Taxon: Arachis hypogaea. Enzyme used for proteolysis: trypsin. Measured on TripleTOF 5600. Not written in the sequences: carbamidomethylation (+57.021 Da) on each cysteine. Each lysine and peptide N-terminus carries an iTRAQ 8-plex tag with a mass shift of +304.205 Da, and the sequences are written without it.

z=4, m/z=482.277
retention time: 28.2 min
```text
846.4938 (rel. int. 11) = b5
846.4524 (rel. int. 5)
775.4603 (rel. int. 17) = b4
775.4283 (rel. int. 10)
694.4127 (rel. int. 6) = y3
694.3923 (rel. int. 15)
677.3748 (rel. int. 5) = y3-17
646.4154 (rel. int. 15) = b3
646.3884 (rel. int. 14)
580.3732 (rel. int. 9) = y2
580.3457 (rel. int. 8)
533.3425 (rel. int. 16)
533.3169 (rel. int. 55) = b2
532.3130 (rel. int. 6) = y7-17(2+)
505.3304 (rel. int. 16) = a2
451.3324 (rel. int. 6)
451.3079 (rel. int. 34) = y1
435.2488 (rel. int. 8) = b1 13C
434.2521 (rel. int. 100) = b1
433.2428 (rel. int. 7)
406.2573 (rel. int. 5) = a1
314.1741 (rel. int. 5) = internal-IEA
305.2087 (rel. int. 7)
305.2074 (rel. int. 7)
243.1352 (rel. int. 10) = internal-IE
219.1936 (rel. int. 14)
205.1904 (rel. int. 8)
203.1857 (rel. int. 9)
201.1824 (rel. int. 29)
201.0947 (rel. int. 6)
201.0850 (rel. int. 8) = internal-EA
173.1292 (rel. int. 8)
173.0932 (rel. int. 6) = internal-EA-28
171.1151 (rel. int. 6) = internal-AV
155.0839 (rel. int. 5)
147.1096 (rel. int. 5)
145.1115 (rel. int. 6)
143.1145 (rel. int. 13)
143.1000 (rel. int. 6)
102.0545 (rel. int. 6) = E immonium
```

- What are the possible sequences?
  {"EVIEAVSSINEK": "almost certain, 99%"}

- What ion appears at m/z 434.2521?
  The peak at m/z 434.2521 comes from b1, that is, the first residue (E), charge 1+.